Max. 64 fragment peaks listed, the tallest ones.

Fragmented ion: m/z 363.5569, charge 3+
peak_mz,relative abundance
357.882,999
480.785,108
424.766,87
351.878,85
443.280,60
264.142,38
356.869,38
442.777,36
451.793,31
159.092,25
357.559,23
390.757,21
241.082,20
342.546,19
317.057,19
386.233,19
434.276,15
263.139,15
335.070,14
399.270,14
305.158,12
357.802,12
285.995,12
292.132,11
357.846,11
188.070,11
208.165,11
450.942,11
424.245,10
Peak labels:
292.13  y2
424.25  y7++
480.79  y8++
399.27  b7++
390.76  b7-NH3++
434.28  b8-NH3++
357.56  p-H2O+++
357.88  p-NH3+++
159.09  immonium W
Candidates, best first:
* KIRGTLKSW	85%
Modifications: none
Mass error: -1.2 ppm
Bond coverage: 3 of 8
Residues whose order the peaks leave open: R3-K7, S8-W9

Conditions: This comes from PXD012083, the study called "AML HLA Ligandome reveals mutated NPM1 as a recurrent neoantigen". The specimen is from Homo sapiens. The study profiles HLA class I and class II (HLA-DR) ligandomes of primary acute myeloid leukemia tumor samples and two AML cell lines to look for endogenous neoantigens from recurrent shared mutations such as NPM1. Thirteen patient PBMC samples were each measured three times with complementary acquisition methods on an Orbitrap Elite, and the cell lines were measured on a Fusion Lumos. The peptides went into the measurement without being digested by a protease. Spectra were acquired by CID fragmentation.